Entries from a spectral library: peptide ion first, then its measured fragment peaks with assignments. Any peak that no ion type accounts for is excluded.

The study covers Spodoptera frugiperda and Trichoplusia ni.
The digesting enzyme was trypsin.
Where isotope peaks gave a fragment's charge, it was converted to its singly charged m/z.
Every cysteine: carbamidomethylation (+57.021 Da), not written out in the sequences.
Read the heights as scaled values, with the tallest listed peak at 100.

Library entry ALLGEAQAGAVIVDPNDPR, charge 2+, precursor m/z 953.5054
272.172 / 100 (y2)
598.294 / 30 (y5)
1152.601 / 8 (y11)
175.119 / 7 (y1)
185.129 / 6 (b2)
371.192 / 5 (internal LGEA)
258.109 / 5 (internal GEA)
925.474 / 5 (y8)
1223.637 / 5 (y12)
300.155 / 4 (internal LGE)
1024.544 / 4 (y9)
157.134 / 3 (a2)
713.323 / 3 (y6)
200.103 / 3 (internal AQ)
812.386 / 3 (y7)
187.071 / 2 (internal GE)
255.145 / 2 (y2-NH3)
1422.735 / 2 (y14)
311.135 / 2 (internal EAQ-H2O)
171.113 / 2 (internal LG)
484.277 / 2 (b5)
201.087 / 2 (internal EA)
254.162 / 2 (y2-H2O)
1095.579 / 2 (y10)
456.282 / 2 (a5)
298.212 / 2 (b3)
355.234 / 2 (b4)
555.317 / 2 (b6)
271.141 / 1 (internal AQA)
329.146 / 1 (internal EAQ)
683.374 / 1 (b7)
882.466 / 1 (b10)
537.302 / 1 (b6-H2O)
240.098 / 1 (internal GEA-H2O)
581.262 / 1 (y5-NH3)
386.168 / 1 (internal GEAQ)
1351.694 / 1 (y13)
Estimated confidence: 99%

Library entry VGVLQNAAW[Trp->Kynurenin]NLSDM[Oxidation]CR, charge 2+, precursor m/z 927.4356
256.166 / 100 (b3)
1108.484 / 83 (y9-CH4SO)
1293.564 / 81 (y11-CH4SO)
1179.521 / 54 (y10-CH4SO)
1172.484 / 47 (y9)
1037.448 / 44 (y8-CH4SO)
418.187 / 42 (y3-CH4SO)
684.243 / 37 (y5)
175.119 / 36 (y1)
1101.443 / 35 (y8)
1421.627 / 35 (y12-CH4SO)
847.372 / 33 (y7-CH4SO)
1357.563 / 32 (y11)
1243.517 / 30 (y10)
911.372 / 28 (y7)
620.246 / 27 (y5-CH4SO)
157.097 / 26 (b2)
797.329 / 22 (y6)
341.255 / 22 (a4)
594.324 / 19 (b6-NH3)
270.181 / 16 (internal GVL)
356.193 / 15 (internal LQN)
369.250 / 15 (b4)
129.102 / 15 (a2)
1485.629 / 13 (y12)
335.150 / 13 (y2)
597.213 / 12 (y4)
257.126 / 10 (internal NAA)
Estimated confidence: 90%

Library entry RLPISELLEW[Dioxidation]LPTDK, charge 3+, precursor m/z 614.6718
696.403 / 100 (b6)
460.241 / 58 (y4)
809.487 / 43 (b7)
920.440 / 25 (y7)
147.113 / 22 (y1)
668.407 / 20 (a6)
262.141 / 18 (y2)
129.103 / 15 (y1-H2O)
175.119 / 15 (b3-H2O 2+)
549.352 / 14 (b5-H2O)
781.495 / 13 (a7)
480.331 / 12 (b4)
1033.522 / 12 (y8)
442.229 / 12 (y4-H2O)
573.329 / 11 (y5)
314.135 / 11 (internal PTD)
243.134 / 10 (internal EL)
791.397 / 10 (y6)
130.087 / 10 (y1-NH3)
201.124 / 9 (internal IS)
922.571 / 8 (b8)
270.193 / 8 (b2)
215.139 / 7 (internal EL-CO)
363.189 / 7 (y3)
567.363 / 7 (b5)
774.367 / 6 (y6-NH3)
217.082 / 4 (internal SE)
199.072 / 3 (internal SE-H2O)
902.423 / 3 (y7-H2O)
Estimated confidence: 90%

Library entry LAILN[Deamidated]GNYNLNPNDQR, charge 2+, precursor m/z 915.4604
303.177 / 100 (y2)
629.300 / 75 (y5)
185.129 / 72 (b2)
298.213 / 56 (b3)
1419.625 / 43 (y12)
743.343 / 36 (y6)
1304.600 / 23 (y11)
157.134 / 21 (a2)
970.469 / 20 (y8)
856.426 / 17 (y7)
175.119 / 16 (y1)
1532.709 / 15 (y13)
1133.533 / 13 (y9)
199.181 / 12 (internal IL-CO)
612.274 / 11 (y5-NH3)
1402.600 / 11 (y12-NH3)
726.317 / 10 (y6-NH3)
1247.580 / 9 (y10)
287.099 / 9 (internal N[Deamidated]GN)
286.150 / 7 (y2-NH3)
400.182 / 6 (internal LN[Deamidated]GN)
227.175 / 6 (internal IL)
450.163 / 6 (internal N[Deamidated]GNY)
136.076 / 6 (immonium Y)
278.114 / 5 (internal NY)
418.205 / 5 (y3)
953.443 / 4 (y8-NH3)
532.246 / 4 (y4)
383.301 / 4 (a4)
285.167 / 3 (y2-H2O)
228.135 / 3 (internal NL)
1287.570 / 3 (y11-NH3)
1515.688 / 3 (y13-NH3)
327.130 / 3 (internal PND)
250.118 / 3 (internal NY-CO)
411.296 / 2 (b4)
1230.551 / 2 (y10-NH3)
455.191 / 2 (internal PNDQ)
Estimated confidence: 99%